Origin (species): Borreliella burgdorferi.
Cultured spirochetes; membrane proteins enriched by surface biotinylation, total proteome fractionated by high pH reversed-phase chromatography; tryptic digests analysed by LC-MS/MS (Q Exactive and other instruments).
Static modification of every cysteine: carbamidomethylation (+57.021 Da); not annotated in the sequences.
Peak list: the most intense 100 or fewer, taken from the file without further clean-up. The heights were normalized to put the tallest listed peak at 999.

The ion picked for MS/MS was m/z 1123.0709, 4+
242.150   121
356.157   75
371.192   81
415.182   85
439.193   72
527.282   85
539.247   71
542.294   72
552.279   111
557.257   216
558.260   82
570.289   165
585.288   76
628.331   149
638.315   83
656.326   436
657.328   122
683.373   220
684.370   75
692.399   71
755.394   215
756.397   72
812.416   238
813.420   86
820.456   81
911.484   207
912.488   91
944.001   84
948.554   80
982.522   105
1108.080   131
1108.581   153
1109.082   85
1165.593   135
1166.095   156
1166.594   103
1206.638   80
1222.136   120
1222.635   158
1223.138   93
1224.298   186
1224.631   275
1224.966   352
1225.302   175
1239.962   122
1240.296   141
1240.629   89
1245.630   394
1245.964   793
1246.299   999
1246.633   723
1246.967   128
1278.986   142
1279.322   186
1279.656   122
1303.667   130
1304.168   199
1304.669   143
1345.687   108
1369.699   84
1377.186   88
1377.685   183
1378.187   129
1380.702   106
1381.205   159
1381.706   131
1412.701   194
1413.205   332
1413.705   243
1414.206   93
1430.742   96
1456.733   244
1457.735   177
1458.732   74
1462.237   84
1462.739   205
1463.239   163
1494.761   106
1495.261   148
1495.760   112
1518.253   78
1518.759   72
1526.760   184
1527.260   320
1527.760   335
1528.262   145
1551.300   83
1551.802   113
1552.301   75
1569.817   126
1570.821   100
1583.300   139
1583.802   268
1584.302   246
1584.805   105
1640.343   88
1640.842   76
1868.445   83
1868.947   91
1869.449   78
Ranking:
* AAVEEGVVPGGGSTLIEVAM[+15.9949]YLDTIDTSKLSYEEKQGFEIVK - 0.99
Modified residues: oxidation on M20
Molecular formula: C199H318N46O69S
Intensity explained: 72%
Bond coverage: 22 of 41
Annotation: b3 at 242.150 | internal PGGGS at 356.157 | b4 at 371.192 | internal VEEG at 415.182 | b6-H2O at 539.247 | b6 at 557.257 | b6 iso1 at 558.260 | a7 at 628.331 | b7-H2O at 638.315 | b7 at 656.326 | b7 iso1 at 657.328 | y6 at 692.399 | b8 at 755.394 | b8 iso1 at 756.397 | y7 at 820.456 | y8 at 948.554 | y19^2+ at 1108.080 | y19^2+ iso1 at 1108.581 | y19^2+ iso2 at 1109.082 | y20^2+ at 1165.593 | y20^2+ iso1 at 1166.095 | y20^2+ iso2 at 1166.594 | y10 at 1206.638 | y21^2+ at 1222.136 | y21^2+ iso1 at 1222.635 | y21^2+ iso2 at 1223.138 | y34^3+ at 1245.630 | y34^3+ iso1 at 1245.964 | y34^3+ iso2 at 1246.299 | y34^3+ iso3 at 1246.633 | y22^2+ at 1303.667 | y22^2+ iso1 at 1304.168 | y22^2+ iso2 at 1304.669 | y11 at 1369.699 | y23^2+ at 1377.186 | b39^3+ at 1377.685 | y24-CH4SO^2+ at 1380.702 | y24-CH4SO^2+ iso1 at 1381.205 | y24-CH4SO^2+ iso2 at 1381.706 | y24^2+ at 1412.701 | y24^2+ iso1 at 1413.205 | y24^2+ iso2 at 1413.705 | y24^2+ iso3 at 1414.206 | y12 at 1456.733 | y12 iso1 at 1457.735 | y12 iso2 at 1458.732 | y25^2+ at 1462.237 | y25^2+ iso1 at 1462.739 | y25^2+ iso2 at 1463.239 | y26-CH4SO^2+ at 1494.761 | y26-CH4SO^2+ iso1 at 1495.261 | y26-CH4SO^2+ iso2 at 1495.760 | y26^2+ at 1526.760 | y26^2+ iso1 at 1527.260 | y26^2+ iso2 at 1527.760 | y26^2+ iso3 at 1528.262 | y27-CH4SO^2+ at 1551.300 | y27-CH4SO^2+ iso1 at 1551.802 | y27-CH4SO^2+ iso2 at 1552.301 | y13 at 1569.817 | y13 iso1 at 1570.821 | y27^2+ at 1583.300 | y27^2+ iso1 at 1583.802 | y27^2+ iso2 at 1584.302 | y27^2+ iso3 at 1584.805